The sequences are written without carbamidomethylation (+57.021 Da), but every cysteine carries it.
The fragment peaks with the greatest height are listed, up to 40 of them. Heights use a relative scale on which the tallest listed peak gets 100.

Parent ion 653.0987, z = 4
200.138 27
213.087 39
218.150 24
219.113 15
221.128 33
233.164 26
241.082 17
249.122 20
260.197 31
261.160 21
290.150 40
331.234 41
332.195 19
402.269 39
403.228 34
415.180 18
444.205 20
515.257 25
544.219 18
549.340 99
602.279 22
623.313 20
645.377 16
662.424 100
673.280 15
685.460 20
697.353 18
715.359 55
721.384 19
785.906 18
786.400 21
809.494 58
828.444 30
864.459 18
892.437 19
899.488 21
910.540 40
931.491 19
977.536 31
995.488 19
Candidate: AEKDASLIAKPTSEEETFLFAAIK (99%)
Modified residues: none
Molecular formula: C118H189N27O39
Precursor error: +0.8 ppm
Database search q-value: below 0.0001
Source protein: Adenosylhomocysteinase (ahcY, Q1LS20)
Residues: 150-173
Precursor neutral mass: 2608.366 Da
Residues whose order the peaks leave open: A1-D4, A5-S6, K10-E14, I23-K24
Peaks accounted for:
  260.197 y2
  331.234 y3
  402.269 y4
  549.340 y5
  662.424 y6
  809.494 y7
  910.540 y8
  444.205 b4
  602.279 b6
  715.359 b7
  828.444 b8
  899.488 b9
  721.384 b14²⁺
  785.906 b15²⁺
  249.122 b5-H2O²⁺
  697.353 b7-H2O
  892.437 b17-NH3²⁺
  200.138 internal AK
  219.113 internal FA
  233.164 internal FL-CO
  261.160 internal FL
  290.150 internal FAA
  332.195 internal LFA
  415.180 internal PTSE

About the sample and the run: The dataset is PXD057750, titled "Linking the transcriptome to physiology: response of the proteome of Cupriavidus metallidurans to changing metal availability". The sample under study is from Cupriavidus metallidurans CH34. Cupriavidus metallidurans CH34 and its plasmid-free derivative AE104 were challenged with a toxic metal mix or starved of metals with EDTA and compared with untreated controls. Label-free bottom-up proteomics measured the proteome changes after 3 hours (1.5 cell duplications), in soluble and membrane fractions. Sample conditions: medium: Tris-buffered mineral salt medium with sodium gluconate. The digestion used trypsin. Peptides were fragmented with HCD and the spectra were recorded on Orbitrap Exploris 480.